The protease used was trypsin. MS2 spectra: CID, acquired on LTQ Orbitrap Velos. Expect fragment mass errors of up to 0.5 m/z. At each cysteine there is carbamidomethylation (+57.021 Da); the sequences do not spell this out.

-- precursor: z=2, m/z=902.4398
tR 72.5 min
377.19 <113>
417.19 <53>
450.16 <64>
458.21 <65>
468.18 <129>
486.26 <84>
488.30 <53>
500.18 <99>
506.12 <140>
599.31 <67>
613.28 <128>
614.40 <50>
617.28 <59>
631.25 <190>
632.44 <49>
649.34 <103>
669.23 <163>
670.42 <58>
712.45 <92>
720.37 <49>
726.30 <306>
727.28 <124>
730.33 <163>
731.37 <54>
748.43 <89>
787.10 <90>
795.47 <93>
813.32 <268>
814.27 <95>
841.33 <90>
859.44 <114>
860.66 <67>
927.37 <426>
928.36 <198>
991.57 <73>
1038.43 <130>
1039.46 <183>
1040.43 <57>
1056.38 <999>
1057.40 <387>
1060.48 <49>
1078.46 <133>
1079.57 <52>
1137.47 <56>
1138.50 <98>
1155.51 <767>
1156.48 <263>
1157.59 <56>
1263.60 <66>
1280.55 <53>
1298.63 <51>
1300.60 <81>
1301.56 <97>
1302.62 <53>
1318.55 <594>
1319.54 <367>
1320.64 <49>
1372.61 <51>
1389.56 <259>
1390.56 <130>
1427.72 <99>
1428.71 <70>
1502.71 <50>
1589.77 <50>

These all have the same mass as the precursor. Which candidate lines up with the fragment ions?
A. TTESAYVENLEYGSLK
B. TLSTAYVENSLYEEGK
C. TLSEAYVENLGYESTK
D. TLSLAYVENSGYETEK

The answer is D.

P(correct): 99%
Labelled peaks:
| m/z | ion |
|---|---|
| 1056.38 | y9 |
| 1155.51 | y10 |
| 1318.55 | y11 |
| 927.37 | y8 |
| 1057.40 | y9 13C |
| 1319.54 | y11 13C |
| 726.30 | y6 |
| 813.32 | y7 |
| 1156.48 | y10 13C |
| 1389.56 | y12 |
| 928.36 | y8 13C |
| 631.25 | b6-H2O |
| 1039.46 | y9-NH3 |
| 730.33 | b7-H2O |
| 669.23 | y5 |
| 506.12 | y4 |
| 1078.46 | b10 |
| 1390.56 | y12 13C |
| 1038.43 | y9-H2O |
| 468.18 | b5-H2O |
| 727.28 | y6 13C |
| 859.44 | b8-H2O |
| 377.19 | y3 |
| 649.34 | b6 |
| 1427.72 | b13 |
| 1138.50 | y10-NH3 |
| 1301.56 | y11-NH3 |
| 814.27 | y7 13C |
| 795.47 | y14^2 |
| 748.43 | b7 |
| 486.26 | b5 |
| 1300.60 | y11-H2O |
| 991.57 | b9 |
| 1428.71 | b13 13C |
| 458.21 | a5 |
| 670.42 | y5 13C |
| 1040.43 | y9-NH3 13C |
| 1137.47 | y10-H2O |
| 488.30 | y4-H2O |
| 1280.55 | b12-H2O |
| 1302.62 | y11-NH3 13C |
| 1079.57 | b10 13C |
| 1298.63 | b12 |
| 1372.61 | y12-NH3 |
| 1502.71 | y13 |
| 1589.77 | y14 |
| 632.44 | b6-H2O 13C |
| 1060.48 | b10-H2O |
| 720.37 | a7 |